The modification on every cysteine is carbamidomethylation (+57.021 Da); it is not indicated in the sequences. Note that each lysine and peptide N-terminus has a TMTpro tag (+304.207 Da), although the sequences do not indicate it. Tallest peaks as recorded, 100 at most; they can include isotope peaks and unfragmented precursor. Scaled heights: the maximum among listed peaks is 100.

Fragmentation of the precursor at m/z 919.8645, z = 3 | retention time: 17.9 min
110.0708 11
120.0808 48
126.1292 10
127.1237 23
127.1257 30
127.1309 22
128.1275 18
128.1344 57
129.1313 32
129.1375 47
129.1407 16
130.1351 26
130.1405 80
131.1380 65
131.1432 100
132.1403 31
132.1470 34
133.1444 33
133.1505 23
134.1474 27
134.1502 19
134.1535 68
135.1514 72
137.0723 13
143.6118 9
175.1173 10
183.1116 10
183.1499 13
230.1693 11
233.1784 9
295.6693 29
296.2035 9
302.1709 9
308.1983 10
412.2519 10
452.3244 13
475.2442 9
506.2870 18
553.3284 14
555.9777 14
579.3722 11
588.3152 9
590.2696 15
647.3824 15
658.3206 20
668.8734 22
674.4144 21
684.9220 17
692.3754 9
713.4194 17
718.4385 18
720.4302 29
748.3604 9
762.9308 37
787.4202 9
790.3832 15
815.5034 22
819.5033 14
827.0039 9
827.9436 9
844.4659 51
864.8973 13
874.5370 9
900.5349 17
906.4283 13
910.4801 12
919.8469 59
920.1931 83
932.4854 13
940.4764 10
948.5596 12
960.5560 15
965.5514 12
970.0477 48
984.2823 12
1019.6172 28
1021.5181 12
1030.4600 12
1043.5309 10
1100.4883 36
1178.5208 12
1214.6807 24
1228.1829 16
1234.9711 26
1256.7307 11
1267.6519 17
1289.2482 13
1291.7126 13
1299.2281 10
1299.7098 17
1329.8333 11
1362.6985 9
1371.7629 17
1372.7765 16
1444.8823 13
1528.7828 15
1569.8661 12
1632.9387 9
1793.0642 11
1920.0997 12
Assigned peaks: -
Rank 1: no reliable match

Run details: The origin of the sample is Homo sapiens. Recorded for this sample: run type: fraction series; material: spinal cord tissue; extract: high-pH reversed-phase peptide fraction; fraction: 62. Proteolytic enzyme: trypsin. The spectra come from Orbitrap Astral, and fragmentation was by HCD.